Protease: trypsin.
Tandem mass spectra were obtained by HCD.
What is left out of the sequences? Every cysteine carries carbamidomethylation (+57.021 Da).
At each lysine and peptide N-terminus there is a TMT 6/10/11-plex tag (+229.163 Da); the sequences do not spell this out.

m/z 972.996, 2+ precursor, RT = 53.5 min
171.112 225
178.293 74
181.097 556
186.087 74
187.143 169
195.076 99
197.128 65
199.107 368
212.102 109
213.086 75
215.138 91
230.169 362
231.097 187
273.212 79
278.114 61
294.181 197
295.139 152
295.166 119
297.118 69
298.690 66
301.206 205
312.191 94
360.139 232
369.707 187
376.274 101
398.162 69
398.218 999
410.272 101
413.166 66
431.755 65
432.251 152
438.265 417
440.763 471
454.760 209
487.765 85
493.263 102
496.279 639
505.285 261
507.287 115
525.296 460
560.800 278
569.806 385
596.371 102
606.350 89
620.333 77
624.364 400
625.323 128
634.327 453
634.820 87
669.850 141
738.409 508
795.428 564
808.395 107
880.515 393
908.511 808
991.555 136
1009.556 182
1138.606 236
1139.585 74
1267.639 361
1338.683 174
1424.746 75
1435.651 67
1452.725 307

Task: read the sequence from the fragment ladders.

Charge 2+ and m/z 972.996 put the neutral mass of the precursor at 1943.977 Da.

Start at 1.007 (a proton) and follow the b series from the N-terminus:
b1 301.206: +300.199 = A with the terminal +229.16
b2 438.265: +137.059 = H
b3 525.296: +87.031 = S
b4 624.364: +99.068 = V
b5 738.409: +114.045 = N
b6 795.428: +57.019 = G
b7 908.511: +113.083 = L/I
b8 1009.556: +101.045 = T
b9 1138.606: +129.050 = E
b10 1267.639: +129.033 = E
b11 1338.683: +71.044 = A
b12 1452.725: +114.042 = N
Last b ion to whole peptide (MH+, less water): 474.25 = an open gap

So far the sequence reads AHSVNGLTEEAN{474.25}, with masses in place of the unread parts. Mass does not tell L from I, so L stands for either.

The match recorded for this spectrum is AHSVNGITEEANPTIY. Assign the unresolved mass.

474.25 Da is PTIY, whose residues add up to 474.248.
Whole peptide: calculated 1943.979 Da, measured 1943.977.

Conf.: confident
Identified fragments:
171.11 internal GI
181.10 internal PT-H2O
186.09 internal AN
187.14 internal IT-CO
197.13 internal IT-H2O
199.11 internal PT
212.10 internal NP
213.09 internal TE-H2O
215.14 internal IT
230.17 intact tag
231.10 internal TE
273.21 a1
294.18 internal PTI-H2O
295.17 y2
301.21 b1
312.19 internal PTI
360.14 internal TEE
410.27 a2
438.27 b2
493.26 y4
496.28 b8-H2O++
505.29 b8++
507.29 b3-H2O
525.30 b3
560.80 b9-H2O++
569.81 b9++
596.37 a4
606.35 b4-H2O
624.36 b4
625.32 b10-H2O++
634.33 b10++
669.85 b11++
738.41 b5
795.43 b6
880.52 a7
908.51 b7
991.56 b8-H2O
1009.56 b8
1138.61 b9
1267.64 b10
1338.68 b11
1452.73 b12